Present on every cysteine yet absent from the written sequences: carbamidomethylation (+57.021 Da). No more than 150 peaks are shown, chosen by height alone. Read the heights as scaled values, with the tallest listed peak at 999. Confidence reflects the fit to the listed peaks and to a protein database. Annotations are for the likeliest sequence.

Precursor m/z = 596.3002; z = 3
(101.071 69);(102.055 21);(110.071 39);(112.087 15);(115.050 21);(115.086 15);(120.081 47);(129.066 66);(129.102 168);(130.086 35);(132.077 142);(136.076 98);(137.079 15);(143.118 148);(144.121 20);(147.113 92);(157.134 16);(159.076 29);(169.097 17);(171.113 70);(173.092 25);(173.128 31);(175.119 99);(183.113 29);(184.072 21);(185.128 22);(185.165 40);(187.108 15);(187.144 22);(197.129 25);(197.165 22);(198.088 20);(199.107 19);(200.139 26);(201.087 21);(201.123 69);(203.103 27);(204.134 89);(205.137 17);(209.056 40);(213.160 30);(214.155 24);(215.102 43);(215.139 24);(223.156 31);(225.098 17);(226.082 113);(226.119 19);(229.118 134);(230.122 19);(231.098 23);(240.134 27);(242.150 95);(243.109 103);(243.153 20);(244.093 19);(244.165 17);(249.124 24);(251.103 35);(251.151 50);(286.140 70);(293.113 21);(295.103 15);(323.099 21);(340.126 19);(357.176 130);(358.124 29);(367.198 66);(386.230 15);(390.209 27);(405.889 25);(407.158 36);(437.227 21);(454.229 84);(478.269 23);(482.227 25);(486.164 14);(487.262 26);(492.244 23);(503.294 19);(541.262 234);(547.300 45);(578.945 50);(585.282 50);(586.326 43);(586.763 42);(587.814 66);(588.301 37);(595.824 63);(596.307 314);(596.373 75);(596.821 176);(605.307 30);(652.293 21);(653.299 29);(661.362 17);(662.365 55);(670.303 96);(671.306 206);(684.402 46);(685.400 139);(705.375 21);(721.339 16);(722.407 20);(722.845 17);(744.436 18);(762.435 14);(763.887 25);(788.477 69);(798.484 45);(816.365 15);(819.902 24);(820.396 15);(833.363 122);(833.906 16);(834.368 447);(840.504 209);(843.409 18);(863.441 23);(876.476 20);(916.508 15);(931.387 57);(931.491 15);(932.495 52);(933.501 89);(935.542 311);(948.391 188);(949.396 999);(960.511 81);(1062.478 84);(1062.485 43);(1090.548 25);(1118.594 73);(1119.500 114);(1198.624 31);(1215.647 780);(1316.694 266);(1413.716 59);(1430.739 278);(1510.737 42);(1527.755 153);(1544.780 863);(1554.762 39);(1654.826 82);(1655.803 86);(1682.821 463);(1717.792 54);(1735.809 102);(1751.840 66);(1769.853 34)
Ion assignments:
- y1, 175.119
- y6, 684.402
- y7, 840.504
- y8^2+, 478.269
- y9, 1118.594
- y10, 1215.647
- y11, 1316.694
- y12, 1430.739
- y13, 1544.780
- b2, 243.109
- y10-NH3, 1198.624
- y12-NH3, 1413.716
- y13-NH3, 1527.755
- y13-H2O^2+, 763.887
- y14-H2O, 1654.826
- y14-NH3, 1655.803
- b2-H2O, 225.098
- b2-NH3, 226.082
- b3-NH3, 340.126
- immonium Q, 101.071
- immonium R-NH3, 112.087
- immonium Y, 136.076
- immonium Y M+1, 137.079
Top candidate: NQNNTPYDRPPTTLR (near certain)
Mass error: +1.7 ppm
Share of listed intensity explained: 30%
Bond coverage: 9 of 14
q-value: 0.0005
Source protein: Nuclear pore complex protein Nup136a (NbNup136a, W6JLE5)
Location: 32-46
Observed mass: 1785.879 Da

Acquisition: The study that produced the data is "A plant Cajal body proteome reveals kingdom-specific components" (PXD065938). Sample from Nicotiana benthamiana. The study isolates plant Cajal bodies from Nicotiana benthamiana leaves by fluorescence-activated nuclei and particle sorting of coilin-GFP-labelled particles and profiles them by label-free proteomics against nuclear input and negative-control samples. TurboID proximity labelling with Cajal body proteins as baits, against free TurboID, complements the isolated proteome. The deposited runs are search-engine peak list partitions, each pooling spectra from all samples of one experiment. Protease: trypsin. Peaks come from MaxQuant's processed lists, in which most multiply charged fragments are given as 1+.